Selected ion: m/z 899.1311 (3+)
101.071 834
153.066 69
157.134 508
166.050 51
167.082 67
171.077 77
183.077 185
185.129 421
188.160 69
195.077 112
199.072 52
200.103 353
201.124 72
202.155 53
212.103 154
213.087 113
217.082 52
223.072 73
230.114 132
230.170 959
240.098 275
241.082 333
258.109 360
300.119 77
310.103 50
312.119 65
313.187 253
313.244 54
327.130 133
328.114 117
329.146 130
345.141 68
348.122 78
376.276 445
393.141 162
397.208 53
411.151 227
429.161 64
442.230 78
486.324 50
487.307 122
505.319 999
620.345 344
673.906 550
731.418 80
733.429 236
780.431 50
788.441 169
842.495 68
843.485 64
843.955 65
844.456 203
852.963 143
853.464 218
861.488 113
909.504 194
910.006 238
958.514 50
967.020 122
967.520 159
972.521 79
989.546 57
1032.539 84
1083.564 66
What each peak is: 376.276 [y1 +K(+229.16)] | 505.319 [y2 +E] | 620.345 [y3 +D] | 733.429 [y4 +L] | 861.488 [y5 +Q] | 989.546 [y6 +Q] | 673.906 [y7^2+ +K(+229.16)] | 731.418 [y8^2+ +D] | 788.441 [y9^2+ +N] | 852.963 [y10^2+ +E] | 185.129 [b2 +LA] | 313.187 [b3 +Q] | 442.230 [b4 +E] | 487.307 [y2-H2O] | 843.485 [y5-H2O] | 844.456 [y5-NH3] | 972.521 [y6-NH3] | 843.955 [y10-H2O^2+] | 157.134 [a2] | 199.072 [int(ES-H2O)] | 200.103 [int(AQ)] | 217.082 [int(ES)] | 230.114 [int(QE-CO)] | 240.098 [int(QE-H2O)] | 258.109 [int(QE)] | 327.130 [int(QES-H2O)] | 329.146 [int(AQE)] | 345.141 [int(QES)] | 486.324 [int(K(+229.16)Q)] | 101.071 [immonium Q] | 230.170 [tag ion] | 853.464 [y10^2+ isotope]
Peptide candidates:
* LAQESTM(+15.99)DVENDK(+229.16)QQLDEK(+229.16) (prob. 90%)
Chemical formula: C106[13C]8H189N27[15N]2O43S; Theoretical neutral mass: 2694.3424 Da; Precursor mass error: +10.8 ppm; Intensity explained: 71%; Bond coverage: 13 of 18; Organism: Mus musculus; Order not fixed by the main ion series: L1-A2, S5-V9

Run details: Sample source (organism): Mus musculus. Experimental condition: strain: C57BL/6 background; material: tibialis anterior muscle; health: mixed: healthy and Duchenne muscular dystrophy models; time: 80 weeks of age; multiplexed genotypes: wild type, mdx, mdx52 (3 mice each); fraction: IEF fraction 23. Enzymatic digestion was performed using trypsin. MS instrument: Q Exactive | fragmentation: HCD.